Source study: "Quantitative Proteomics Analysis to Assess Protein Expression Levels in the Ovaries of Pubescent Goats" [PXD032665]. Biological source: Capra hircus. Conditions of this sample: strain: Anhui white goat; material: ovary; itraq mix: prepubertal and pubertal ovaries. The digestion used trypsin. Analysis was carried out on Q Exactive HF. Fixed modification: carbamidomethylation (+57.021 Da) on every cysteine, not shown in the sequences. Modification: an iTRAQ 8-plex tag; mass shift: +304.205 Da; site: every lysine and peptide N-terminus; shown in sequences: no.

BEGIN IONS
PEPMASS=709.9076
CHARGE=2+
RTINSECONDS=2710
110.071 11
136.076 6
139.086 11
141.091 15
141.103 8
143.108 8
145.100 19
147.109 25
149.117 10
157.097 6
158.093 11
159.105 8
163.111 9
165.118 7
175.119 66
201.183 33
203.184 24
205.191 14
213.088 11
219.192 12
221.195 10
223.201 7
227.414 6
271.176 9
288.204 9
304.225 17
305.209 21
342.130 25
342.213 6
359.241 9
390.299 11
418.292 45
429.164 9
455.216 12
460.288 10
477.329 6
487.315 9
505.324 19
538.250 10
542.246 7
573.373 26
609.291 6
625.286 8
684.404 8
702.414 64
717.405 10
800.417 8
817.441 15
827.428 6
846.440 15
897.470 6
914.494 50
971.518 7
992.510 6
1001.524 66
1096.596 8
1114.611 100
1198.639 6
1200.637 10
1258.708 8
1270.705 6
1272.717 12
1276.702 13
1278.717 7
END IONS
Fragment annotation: {"y1": 175.119, "y2": 288.204, "y3": 359.241, "y4": 460.288, "y5": 573.373, "y6": 702.414, "y7": 817.441, "y8": 914.494, "y9": 1001.524, "b1": 418.292, "b2": 505.324, "b4": 717.405, "y1-NH3": 158.093, "y2-NH3": 271.176, "y3-NH3": 342.213, "y6-H2O": 684.404, "y7-NH3": 800.417, "y8-NH3": 897.470, "b2-H2O": 487.315, "a1": 390.299, "a2": 477.329, "internal PD": 213.088, "internal PDE": 342.130, "internal SPDE": 429.164, "internal PDEL": 455.216}
Possible sequences:
* LSPDELTALR 0.99
PTMs: only the fixed ones
Molecular formula: C55[13C]7H107N16[15N]O20
Theoretical neutral mass: 1417.8083 Da
Error: -5.4 ppm
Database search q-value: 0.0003
Measured neutral mass: 1417.801 Da
Stretches of unproven order: none